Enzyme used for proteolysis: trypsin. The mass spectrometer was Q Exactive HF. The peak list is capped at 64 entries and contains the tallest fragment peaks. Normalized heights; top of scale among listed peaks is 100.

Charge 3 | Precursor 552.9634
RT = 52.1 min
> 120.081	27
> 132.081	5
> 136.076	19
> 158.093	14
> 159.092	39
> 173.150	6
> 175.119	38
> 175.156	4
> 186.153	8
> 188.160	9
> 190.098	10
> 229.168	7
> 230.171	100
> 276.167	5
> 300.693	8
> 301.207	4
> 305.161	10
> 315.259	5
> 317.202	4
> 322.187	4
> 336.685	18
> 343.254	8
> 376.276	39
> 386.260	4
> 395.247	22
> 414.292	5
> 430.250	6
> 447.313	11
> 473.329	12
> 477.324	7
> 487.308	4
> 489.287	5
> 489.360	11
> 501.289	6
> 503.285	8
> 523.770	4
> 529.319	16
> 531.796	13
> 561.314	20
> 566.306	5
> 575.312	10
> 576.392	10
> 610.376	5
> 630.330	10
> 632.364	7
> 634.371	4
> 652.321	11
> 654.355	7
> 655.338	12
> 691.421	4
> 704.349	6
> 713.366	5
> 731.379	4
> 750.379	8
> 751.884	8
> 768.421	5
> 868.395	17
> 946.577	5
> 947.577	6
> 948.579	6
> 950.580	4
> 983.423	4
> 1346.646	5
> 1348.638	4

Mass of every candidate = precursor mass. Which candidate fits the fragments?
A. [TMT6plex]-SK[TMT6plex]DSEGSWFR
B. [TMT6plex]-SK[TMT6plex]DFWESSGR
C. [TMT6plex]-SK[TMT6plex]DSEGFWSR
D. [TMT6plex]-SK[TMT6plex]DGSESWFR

Option A, [TMT6plex]-SK[TMT6plex]DSEGSWFR. Counting the matched b and y ions gives 10 for A, 6 for B, 8 for C and 8 for D.

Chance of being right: 99%
Identified fragments:
175.119,y1
322.187,y2
652.321,y5
868.395,y7
983.423,y8
317.202,b1
395.247,b3++
503.285,b5++
531.796,b6++
575.312,b7++
158.093,y1-NH3
305.161,y2-NH3
430.250,b4-NH3++
566.306,b7-H2O++
120.081,immonium F
159.092,immonium W
230.171,intact tag